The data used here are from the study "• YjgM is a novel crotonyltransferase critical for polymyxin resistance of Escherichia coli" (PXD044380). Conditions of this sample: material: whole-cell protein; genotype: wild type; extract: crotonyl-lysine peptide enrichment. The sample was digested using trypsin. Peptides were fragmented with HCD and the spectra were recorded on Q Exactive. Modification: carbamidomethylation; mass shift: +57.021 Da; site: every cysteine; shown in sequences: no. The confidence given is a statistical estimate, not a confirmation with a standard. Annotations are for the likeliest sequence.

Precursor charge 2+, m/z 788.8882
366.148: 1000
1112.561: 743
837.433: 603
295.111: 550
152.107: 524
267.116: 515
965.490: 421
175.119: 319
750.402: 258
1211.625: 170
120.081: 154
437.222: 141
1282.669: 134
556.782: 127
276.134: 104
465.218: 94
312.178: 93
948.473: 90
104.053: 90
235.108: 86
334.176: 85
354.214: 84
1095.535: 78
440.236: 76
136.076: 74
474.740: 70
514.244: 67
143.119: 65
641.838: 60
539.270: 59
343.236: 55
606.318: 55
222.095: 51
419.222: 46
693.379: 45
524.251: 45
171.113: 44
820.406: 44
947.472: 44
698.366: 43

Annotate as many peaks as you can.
{"175.119": "y1+", "312.178": "y2+", "440.236": "y3+", "693.379": "y5+", "750.402": "y6+", "837.433": "y7+", "419.222": "y7++", "965.490": "y8+", "1112.561": "y9+", "556.782": "y9++", "1211.625": "y10+", "606.318": "y10++", "1282.669": "y11+", "641.838": "y11++", "295.111": "b2+", "366.148": "b3+", "465.218": "b4+", "820.406": "y7-NH3+", "948.473": "y8-NH3+", "474.740": "y8-NH3++", "1095.535": "y9-NH3+", "267.116": "a2+", "437.222": "a4+", "143.119": "int(AV-CO)", "171.113": "int(AV)", "235.108": "int(YA)", "276.134": "int(FQ)", "334.176": "int(YAV)", "104.053": "imm(M)", "120.081": "imm(F)", "136.076": "imm(Y)"}

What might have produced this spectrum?
MYAVFQSGGK[Crotonyl]QHR [confident]

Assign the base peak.
m/z 366.148, ion b3+, the first 3 residues (MYA), charge 1+.

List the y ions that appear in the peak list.
y1, y2, y3, y5, y6, y7, y8, y9, y10 and y11.